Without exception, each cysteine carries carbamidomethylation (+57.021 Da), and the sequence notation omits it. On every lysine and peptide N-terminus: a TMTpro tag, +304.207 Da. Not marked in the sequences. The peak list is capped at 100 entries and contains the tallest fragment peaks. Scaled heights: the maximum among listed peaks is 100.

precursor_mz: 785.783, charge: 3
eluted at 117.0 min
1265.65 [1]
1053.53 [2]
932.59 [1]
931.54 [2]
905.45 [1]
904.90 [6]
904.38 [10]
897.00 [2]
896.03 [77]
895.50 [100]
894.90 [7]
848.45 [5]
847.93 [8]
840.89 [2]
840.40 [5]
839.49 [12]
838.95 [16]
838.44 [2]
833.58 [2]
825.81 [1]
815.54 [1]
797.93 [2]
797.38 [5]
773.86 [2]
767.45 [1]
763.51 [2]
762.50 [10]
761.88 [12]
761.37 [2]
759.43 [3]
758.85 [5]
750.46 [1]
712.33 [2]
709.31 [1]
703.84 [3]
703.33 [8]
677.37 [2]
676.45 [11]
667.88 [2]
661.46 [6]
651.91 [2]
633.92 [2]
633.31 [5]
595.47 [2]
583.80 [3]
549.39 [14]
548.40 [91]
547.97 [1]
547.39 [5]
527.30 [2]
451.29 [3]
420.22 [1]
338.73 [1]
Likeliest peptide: AQAEDYALVSAVATLPK (0.99)
Elemental formula: C94[13C]14H177N21[15N]4O32; Explained intensity: 66%; Backbone bonds with an ion: 7 of 16; Organism: Homo sapiens
Fragment assignments: y1 = 451.29 | a3 = 547.39 | y2 = 548.40 | y2 13C = 549.39 | b8++ = 583.80 | y9++ = 595.47 | b9++ = 633.31 | y3 = 661.46 | b10-H2O++ = 667.88 | a4 = 676.45 | b11-H2O++ = 703.33 | b12++ = 761.88 | y4 = 762.50 | y4 13C = 763.51 | b13++ = 797.38 | b14-H2O++ = 838.95 | b14++ = 847.93 | b15-H2O++ = 895.50 | b15++ = 904.38 | b9 = 1265.65

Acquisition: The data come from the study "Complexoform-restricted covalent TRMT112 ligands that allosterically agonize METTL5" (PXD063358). The origin of the sample is Homo sapiens. Cleaved with trypsin. The fragmentation method was CID. The fragment scans are low resolution (about ±0.5 m/z).